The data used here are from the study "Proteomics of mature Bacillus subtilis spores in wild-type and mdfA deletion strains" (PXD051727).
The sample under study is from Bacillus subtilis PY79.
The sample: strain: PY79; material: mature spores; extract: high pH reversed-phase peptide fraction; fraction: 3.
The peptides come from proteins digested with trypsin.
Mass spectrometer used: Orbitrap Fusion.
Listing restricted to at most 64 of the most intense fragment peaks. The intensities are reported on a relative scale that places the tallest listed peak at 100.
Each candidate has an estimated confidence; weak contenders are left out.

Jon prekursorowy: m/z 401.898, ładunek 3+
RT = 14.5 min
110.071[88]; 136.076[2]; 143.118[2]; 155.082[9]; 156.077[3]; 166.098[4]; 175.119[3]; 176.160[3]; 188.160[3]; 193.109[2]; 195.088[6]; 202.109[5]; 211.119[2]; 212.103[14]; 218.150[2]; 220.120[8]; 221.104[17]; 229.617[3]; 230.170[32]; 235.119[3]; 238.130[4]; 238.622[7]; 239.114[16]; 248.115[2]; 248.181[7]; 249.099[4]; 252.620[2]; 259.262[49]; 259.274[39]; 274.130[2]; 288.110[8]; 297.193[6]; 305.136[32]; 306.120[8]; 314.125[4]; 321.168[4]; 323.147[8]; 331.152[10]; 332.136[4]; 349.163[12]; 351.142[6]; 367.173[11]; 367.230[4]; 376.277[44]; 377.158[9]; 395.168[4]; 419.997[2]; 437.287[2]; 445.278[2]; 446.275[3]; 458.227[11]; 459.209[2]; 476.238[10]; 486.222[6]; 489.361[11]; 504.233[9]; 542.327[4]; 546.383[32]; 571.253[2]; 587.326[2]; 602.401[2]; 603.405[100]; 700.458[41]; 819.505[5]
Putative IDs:
1. HTQHPGGLK[+229.1629] | 0.99
Elemental formula: C50[13C]4H87N16[15N]O14 | Monoisotopic mass: 1202.6723 Da | Matched intensity: 60% | Bond coverage: 7 of 8 | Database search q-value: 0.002 | Neutral mass: 1202.672 Da | Residues whose order the peaks leave open: H1-T2
Labelled peaks:
mz,ion
376.277,y1
489.361,y2
546.383,y3
603.405,y4
700.458,y5
239.114,b2
367.173,b3
504.233,b4
252.620,b4^2
221.104,b2-H2O
349.163,b3-H2O
486.222,b4-H2O
211.119,a2
476.238,a4
155.082,internal-PG
212.103,internal-PGG
235.119,internal-HP
110.071,H immonium
230.170,tag ion